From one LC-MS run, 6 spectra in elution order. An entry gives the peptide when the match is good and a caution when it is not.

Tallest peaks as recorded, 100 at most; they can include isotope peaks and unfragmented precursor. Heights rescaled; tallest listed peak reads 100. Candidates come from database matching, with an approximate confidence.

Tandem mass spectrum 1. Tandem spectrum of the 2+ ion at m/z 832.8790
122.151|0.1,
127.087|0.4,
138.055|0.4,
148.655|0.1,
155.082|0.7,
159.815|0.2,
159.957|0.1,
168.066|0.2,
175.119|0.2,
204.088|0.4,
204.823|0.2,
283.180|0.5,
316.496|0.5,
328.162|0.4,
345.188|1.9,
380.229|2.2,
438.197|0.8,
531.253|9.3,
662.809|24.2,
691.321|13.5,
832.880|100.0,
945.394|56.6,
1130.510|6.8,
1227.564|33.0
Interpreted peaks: y1 175.119, y3 345.188, y5 531.253, y9 945.394, y11 1130.510, y12 1227.564, y13^2 662.809, y14^2 691.321, b2 155.082, b5 438.197, y3-17 328.162, a2 127.087, precursor^2 832.880, int. PPGK 380.229
Leading candidate: GPEGPPGKP(ox)GEDGEP(ox)GR (0.70) or none of these (0.30)

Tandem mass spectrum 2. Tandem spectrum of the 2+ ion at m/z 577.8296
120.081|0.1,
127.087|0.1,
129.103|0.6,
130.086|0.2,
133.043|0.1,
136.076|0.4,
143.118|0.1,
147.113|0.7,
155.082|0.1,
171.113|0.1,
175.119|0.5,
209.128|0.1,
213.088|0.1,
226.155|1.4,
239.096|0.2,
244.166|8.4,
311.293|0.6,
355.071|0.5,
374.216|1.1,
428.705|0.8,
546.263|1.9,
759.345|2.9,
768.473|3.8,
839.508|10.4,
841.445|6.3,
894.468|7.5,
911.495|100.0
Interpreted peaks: -
Leading candidate: not identified

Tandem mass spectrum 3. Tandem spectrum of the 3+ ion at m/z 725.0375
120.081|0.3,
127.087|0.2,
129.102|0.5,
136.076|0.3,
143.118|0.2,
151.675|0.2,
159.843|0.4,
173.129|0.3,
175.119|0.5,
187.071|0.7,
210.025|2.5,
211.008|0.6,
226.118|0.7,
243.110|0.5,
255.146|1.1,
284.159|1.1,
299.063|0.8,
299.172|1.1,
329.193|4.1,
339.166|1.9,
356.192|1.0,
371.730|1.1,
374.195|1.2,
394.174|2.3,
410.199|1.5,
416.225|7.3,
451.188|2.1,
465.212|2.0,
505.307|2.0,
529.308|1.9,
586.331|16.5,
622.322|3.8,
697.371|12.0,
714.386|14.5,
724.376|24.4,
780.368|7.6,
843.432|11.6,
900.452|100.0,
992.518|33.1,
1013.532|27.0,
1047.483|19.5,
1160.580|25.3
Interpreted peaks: y1 175.119, y3 329.193, y4 416.225, y5 529.308, y6 586.331, y7 714.386, y8 843.432, y9 900.452, y10 1013.532, y14^2 697.371, b10 780.368, b13 1047.483, b14 1160.580, y2-17 255.146, b5-17 394.174, b6-17 465.212, int. GE 187.071, int. GPA 226.118, int. P(ox)GL 284.159, int. QGI 299.172, int. PAGP(ox) 339.166
Leading candidate: GAQGPAGP(ox)AGPP(ox)GLIGEQGISGPR (0.25) or GAQGP(ox)AGPAGPP(ox)GLIGEQGISGPR (0.10) or none of these (0.65)
The fragments leave the site open.

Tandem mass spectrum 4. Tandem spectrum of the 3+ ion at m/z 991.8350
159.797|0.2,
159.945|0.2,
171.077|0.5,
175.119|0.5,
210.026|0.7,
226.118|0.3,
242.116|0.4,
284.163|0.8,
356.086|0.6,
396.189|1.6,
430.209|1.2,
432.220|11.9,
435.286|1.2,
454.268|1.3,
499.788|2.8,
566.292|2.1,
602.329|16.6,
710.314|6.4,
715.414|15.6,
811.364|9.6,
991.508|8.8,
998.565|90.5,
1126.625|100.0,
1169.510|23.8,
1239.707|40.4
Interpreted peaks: y1 175.119, y4 432.220, y6 602.329, y7 715.414, y10 998.565, y10^2 499.788, y12 1126.625, y13 1239.707, b3 242.116, b14 1169.510, b9-18 710.314, int. GP(ox) 171.077, int. PQ 226.118, int. P(ox)GI 284.163, int. P(ox)GPQ 396.189, int. P(ox)GILG 454.268, int. P(ox)GPQGL 566.292
Leading candidate: GPSGEAGTAGP(ox)P(ox)GTP(ox)GPQGLLGAP(ox)GILGLP(ox)GSR (0.35) or none of these (0.65)

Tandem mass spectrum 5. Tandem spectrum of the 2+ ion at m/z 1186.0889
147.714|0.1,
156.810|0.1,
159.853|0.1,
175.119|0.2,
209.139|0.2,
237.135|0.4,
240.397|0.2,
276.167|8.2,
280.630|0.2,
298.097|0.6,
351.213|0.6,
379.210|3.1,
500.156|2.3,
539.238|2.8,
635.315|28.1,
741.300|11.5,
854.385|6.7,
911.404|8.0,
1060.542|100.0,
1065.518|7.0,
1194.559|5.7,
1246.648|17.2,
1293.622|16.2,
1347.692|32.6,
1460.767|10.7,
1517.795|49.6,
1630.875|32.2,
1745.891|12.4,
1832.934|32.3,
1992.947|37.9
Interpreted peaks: y1 175.119, y2 276.167, y5 635.315, y9 1060.542, y11 1246.648, y12 1347.692, y13 1460.767, y14 1517.795, y15 1630.875, y16 1745.891, y17 1832.934, y18 1992.947, y19^2 1065.518, b3 379.210, b4 539.238, b6 741.300, b7 854.385, b8 911.404, b11-18 1194.559, b12-18 1293.622, a3 351.213, int. VH-28 209.139, int. VH 237.135, int. HC(cam) 298.097, int. HC(cam)SD 500.156
Leading candidate: (carb)-VVHC(cam)SDLGLTSVPTNIPFDTR (0.90)

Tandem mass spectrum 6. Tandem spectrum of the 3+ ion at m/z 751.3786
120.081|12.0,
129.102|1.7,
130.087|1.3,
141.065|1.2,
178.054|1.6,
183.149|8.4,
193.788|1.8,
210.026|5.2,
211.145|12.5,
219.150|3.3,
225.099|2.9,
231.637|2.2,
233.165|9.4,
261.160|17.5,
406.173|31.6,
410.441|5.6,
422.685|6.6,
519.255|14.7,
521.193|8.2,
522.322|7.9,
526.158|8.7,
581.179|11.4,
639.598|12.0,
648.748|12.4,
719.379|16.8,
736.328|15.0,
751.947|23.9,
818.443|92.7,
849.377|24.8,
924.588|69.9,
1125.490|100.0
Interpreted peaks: y3 406.173, y4 519.255, y7 849.377, y9 1125.490, b2 261.160, b7 719.379, b8 818.443, a2 233.165, int. PI-28 183.149, int. PI 211.145, int. HS 225.099, imm. F 120.081
Leading candidate: IFVGSSQVPIVFENTDLHSY (0.90)

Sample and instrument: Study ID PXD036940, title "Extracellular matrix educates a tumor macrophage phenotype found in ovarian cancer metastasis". Source organism: Homo sapiens. Sample conditions: clinical group: ovarian cancer metastasis; extract: ECM enrichment, urea solubilization, trypsin digest. The sample was digested using trypsin. Instrument used: Q Exactive.